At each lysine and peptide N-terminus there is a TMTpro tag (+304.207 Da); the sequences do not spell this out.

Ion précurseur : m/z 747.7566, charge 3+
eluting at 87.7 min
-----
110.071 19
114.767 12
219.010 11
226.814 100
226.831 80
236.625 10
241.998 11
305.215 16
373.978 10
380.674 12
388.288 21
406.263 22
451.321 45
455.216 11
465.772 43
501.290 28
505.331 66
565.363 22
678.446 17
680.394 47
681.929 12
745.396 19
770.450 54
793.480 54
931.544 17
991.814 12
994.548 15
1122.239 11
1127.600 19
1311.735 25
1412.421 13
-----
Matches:
- LFDIHAIEIDPVLTANR - 0.90
Modifications: only the fixed ones | Molecular formula: C96[13C]7H166N24[15N]2O29 | Calculated monoisotopic mass: 2240.2490 Da | Mass error: -0.4 ppm | Share of listed intensity explained: 40% | From protein: Hydrolase, haloacid dehalogenase-like family (Bd2040, Q6MLH1) | Taxon: Bdellovibrio bacteriovorus | Precursor neutral mass: 2240.248 Da
Ion assignments:
| m/z | ion |
|---|---|
| 110.071 | imm. H |
| 305.215 | intact tag |
| 455.216 | int. EIDP |
| 465.772 | b5 2+ |
| 501.290 | b6 2+ |
| 565.363 | b2 |
| 680.394 | b3 |
| 770.450 | y7 |
| 793.480 | b4 |
| 1127.600 | y10 |
| 1311.735 | y12 |

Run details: The origin of the sample is Bdellovibrio bacteriovorus HD100. The sample: strain: HD100 and K-12 MG1655; material: cell pellet; genotype: wild type; medium: Ca/HEPES buffer. The peptides result from digestion with trypsin. MS used: Orbitrap Fusion Lumos.